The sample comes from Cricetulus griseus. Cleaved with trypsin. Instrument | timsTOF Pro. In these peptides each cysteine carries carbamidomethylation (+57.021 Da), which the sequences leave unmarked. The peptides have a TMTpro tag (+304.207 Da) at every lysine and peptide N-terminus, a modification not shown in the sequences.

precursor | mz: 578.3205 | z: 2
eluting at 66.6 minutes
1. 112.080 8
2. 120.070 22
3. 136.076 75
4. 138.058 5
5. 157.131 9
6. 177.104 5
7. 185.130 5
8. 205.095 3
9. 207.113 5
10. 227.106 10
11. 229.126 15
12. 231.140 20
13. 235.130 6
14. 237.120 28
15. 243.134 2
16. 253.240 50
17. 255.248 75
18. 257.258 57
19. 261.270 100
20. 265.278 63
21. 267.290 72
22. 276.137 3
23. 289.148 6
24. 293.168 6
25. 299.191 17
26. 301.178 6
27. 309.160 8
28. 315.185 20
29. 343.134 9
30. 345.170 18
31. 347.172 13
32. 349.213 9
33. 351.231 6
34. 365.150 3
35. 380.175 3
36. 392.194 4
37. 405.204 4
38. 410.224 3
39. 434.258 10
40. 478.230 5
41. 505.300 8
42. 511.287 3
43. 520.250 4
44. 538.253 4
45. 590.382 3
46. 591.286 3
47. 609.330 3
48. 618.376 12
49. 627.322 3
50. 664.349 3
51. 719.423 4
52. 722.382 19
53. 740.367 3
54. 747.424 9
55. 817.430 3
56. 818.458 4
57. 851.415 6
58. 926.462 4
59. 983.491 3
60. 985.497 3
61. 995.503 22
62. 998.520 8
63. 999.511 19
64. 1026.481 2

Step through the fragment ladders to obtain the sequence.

Converting the precursor at m/z 578.3205 (2+) to neutral mass gives 1154.626 Da.

b series, read from the N-terminus, starting from a proton (1.007):
b1 434.258: +433.251 = E with the terminal +304.21
b2 505.300: +71.042 = A
b3 618.376: +113.076 = L/I
b4 747.424: +129.048 = E
b5 818.458: +71.034 = A
Spacing between the final b ion and MH+ minus water: 319.17 = a gap that could be R + Y

The steps fix EALEA(319.17 Da), where a mass stands for residues that they leave open. I and L are not distinguished.

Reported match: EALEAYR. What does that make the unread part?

Gap 319.17 -> YR (319.164)
The whole peptide comes to 1154.626 Da, against 1154.626 measured.

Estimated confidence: 0.95
Annotated peaks:
mz,ion
136.076,imm(Y)
722.382,y6
618.376,b3
434.258,b1
747.424,b4
505.300,b2
818.458,b5
520.250,y4-H2O
719.423,a4
538.253,y4
392.194,y3-NH3
590.382,a3